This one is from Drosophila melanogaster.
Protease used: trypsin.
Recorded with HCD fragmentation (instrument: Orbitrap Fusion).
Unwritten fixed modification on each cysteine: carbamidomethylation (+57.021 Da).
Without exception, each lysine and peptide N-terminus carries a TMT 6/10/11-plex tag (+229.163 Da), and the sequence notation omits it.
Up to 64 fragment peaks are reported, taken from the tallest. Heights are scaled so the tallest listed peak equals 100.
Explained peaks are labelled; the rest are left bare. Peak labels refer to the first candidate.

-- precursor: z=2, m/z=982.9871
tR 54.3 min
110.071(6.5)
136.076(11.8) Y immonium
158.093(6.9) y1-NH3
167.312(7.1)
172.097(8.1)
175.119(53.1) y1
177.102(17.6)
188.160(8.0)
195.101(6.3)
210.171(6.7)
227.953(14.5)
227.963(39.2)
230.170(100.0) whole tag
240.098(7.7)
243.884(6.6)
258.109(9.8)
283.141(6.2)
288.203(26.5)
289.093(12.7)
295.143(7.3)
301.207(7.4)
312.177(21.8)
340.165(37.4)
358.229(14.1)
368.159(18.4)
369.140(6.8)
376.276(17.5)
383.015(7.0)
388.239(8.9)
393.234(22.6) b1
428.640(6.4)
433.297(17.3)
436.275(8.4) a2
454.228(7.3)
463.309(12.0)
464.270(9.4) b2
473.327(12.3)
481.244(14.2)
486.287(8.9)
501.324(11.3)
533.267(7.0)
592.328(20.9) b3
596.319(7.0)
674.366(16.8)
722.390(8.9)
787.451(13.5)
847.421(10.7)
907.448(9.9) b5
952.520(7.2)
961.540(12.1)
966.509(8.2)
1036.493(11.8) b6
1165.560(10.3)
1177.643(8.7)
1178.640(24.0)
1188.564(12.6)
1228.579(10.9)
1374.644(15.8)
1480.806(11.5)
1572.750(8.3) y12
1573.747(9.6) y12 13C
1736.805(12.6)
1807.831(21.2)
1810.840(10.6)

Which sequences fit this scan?
1) YAQWEEQQQEIQR (0.98)

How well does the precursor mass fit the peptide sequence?
The theoretical m/z is 982.9868, which gives an error of +0.3 ppm.

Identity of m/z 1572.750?
m/z 1572.750 is due to y12, that is, the last 12 residues (AQWEEQQQEIQR), charge 1+.